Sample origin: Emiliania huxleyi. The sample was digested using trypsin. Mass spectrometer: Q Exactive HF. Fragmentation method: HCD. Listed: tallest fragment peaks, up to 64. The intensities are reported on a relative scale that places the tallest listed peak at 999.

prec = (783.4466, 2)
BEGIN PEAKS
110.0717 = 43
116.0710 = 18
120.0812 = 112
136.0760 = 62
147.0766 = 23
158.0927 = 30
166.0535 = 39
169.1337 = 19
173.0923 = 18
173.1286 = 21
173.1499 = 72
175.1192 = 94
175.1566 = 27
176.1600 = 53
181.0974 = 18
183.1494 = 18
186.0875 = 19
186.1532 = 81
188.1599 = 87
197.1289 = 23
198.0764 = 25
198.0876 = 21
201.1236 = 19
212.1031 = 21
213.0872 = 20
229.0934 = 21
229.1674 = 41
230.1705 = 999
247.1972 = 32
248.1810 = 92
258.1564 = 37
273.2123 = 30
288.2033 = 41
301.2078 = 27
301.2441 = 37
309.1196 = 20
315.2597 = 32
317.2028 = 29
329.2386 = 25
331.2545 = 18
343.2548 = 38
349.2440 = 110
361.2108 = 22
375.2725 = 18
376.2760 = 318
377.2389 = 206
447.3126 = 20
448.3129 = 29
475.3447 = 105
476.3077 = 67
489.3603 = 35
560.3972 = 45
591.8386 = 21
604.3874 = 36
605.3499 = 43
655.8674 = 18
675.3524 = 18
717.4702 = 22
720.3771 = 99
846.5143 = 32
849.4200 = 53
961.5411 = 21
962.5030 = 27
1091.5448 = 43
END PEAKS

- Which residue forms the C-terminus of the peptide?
  Lysine (K)

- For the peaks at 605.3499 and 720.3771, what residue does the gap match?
  Spacing 115.0272 -> aspartate (D), residue mass 115.0269.

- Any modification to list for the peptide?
  Yes. Modification list: a TMT 6/10/11-plex tag on the N-terminus and a TMT 6/10/11-plex tag on K9.

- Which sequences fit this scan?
  1. [TMT6plex]-FVEDELEVK[TMT6plex] - 0.99

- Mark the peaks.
  120.0812 imm. F, 230.1705 intact tag, 349.2440 a1, 376.2760 y1, 377.2389 b1, 448.3129 a2, 475.3447 y2, 476.3077 b2, 604.3874 y3, 605.3499 b3, 717.4702 y4, 720.3771 b4, 846.5143 y5, 849.4200 b5, 961.5411 y6, 962.5030 b6, 1091.5448 b7